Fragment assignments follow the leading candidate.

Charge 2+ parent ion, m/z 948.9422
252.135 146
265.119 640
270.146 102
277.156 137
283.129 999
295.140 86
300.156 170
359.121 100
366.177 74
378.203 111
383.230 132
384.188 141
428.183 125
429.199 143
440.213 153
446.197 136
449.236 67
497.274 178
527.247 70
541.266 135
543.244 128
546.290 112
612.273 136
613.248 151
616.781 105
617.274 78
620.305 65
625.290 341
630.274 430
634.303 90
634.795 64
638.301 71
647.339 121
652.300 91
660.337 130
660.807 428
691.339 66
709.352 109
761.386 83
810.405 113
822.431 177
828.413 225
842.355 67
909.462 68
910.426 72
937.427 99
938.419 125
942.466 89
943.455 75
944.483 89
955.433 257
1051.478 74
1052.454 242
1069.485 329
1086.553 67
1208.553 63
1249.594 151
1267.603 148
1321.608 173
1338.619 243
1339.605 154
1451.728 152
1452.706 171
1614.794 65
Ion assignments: int. PTA-H2O = 252.135, y2-H2O = 265.119, int. PTA = 270.146, int. LY = 277.156, y2 = 283.129, b3 = 300.156, int. DEN = 359.121, int. LYT = 378.203, int. PTAL = 383.230, int. NPTA = 384.188, y3-H2O = 428.183, b4 = 429.199, int. PDIN = 440.213, y3 = 446.197, y4-H2O = 541.266, b5 = 543.244, int. PTALY = 546.290, b6-H2O = 612.273, b6-NH3 = 613.248, b6 = 630.274, int. PTALYT = 647.339, y7-H2O = 810.405, y7 = 828.413, b8 = 842.355, b9-H2O = 937.427, b9-NH3 = 938.419, y8 = 942.466, b9 = 955.433, b10-H2O = 1051.478, b10-NH3 = 1052.454, b10 = 1069.485, b12-H2O = 1249.594, b12 = 1267.603, b13-NH3 = 1321.608, b13 = 1338.619, b14 = 1451.728, b15 = 1614.794
Ranked matches: {"ALDENSPDINPTALYTY": "99%"}
PTMs: none; Elemental formula: C84H125N19O31; Monoisotopic mass: 1895.8789 Da; Precursor error: -4.8 ppm; Matched intensity: 69%; Bond coverage: 11 of 16; Protein match: Myo-inositol-1-phosphate synthase (MXAN_0452, Q1DF51); Residues: 190-206

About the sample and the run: This sample is of Myxococcus xanthus DK 1622 origin. Protease: trypsin. Recorded with HCD fragmentation (instrument: Orbitrap Exploris 480).